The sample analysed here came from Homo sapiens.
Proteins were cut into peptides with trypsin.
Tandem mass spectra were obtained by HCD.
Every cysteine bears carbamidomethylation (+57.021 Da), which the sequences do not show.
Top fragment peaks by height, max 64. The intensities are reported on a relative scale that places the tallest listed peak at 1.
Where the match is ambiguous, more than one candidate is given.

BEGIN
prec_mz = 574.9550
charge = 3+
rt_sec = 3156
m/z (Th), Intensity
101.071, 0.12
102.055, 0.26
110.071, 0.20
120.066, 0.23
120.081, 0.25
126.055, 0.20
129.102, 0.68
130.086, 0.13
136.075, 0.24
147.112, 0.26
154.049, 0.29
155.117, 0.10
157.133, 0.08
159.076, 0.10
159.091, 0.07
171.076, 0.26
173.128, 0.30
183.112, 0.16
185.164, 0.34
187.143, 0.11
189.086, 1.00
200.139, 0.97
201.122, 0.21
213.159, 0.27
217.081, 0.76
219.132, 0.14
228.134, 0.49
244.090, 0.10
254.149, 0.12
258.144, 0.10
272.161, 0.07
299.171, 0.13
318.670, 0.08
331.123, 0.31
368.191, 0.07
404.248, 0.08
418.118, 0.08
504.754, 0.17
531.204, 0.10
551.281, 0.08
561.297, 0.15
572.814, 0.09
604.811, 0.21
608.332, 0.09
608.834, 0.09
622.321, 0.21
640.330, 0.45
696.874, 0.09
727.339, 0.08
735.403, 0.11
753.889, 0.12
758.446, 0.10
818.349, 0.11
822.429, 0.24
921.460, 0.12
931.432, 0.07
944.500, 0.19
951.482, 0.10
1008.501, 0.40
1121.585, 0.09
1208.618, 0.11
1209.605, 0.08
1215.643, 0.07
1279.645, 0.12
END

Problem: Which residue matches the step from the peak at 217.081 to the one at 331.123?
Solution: With a residue mass of 114.043, asparagine (N) matches the gap of 114.042.

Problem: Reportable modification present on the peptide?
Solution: Yes, oxidation on M13.

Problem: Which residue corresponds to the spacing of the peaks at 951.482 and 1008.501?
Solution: The spacing comes out at 57.019. That corresponds to glycine (G), residue mass 57.021.

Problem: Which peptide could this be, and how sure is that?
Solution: SENIASLGESLAM[Oxidation]KEK, very strong, 99%

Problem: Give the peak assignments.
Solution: y1 at 147.112, y3 at 404.248, y4 at 551.281, y5 at 622.321, y6 at 735.403, y7 at 822.429, y8 at 951.482, y9 at 1008.501, y9^2 at 504.754, y10 at 1121.585, y10^2 at 561.297, y11 at 1208.618, y11^2 at 604.811, y12 at 1279.645, y12^2 at 640.330, y13^2 at 696.874, y14^2 at 753.889, b2 at 217.081, b3 at 331.123, y1-H2O at 129.102, y1-NH3 at 130.086, y2-H2O at 258.144, y9-CH4SO at 944.500, y11-CH4SO^2 at 572.814, y12-CH4SO^2 at 608.332, a2 at 189.086, int AS at 159.076, int SL-CO at 173.128, int SL-H2O at 183.112, int NI-CO at 200.139, int SL at 201.122, int NI at 228.134, int EN at 244.090, int IAS-H2O at 254.149, int IAS at 272.161, int NIA at 299.171, imm E at 102.055, y12-CH4SO^2 M+1 at 608.834

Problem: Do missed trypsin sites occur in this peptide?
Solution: The chain stayed uncut after K14, which makes 1.

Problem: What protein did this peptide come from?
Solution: Testis-specific gene 10 protein (TSGA10, Q9BZW7), residues 281 to 296.

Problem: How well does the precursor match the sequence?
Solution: Against the calculated m/z of 574.9575, the error is -4.3 ppm.

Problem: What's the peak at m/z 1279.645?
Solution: m/z 1279.645 is labelled y12, which refers to the last 12 residues (ASLGESLAMKEK), charge 1+.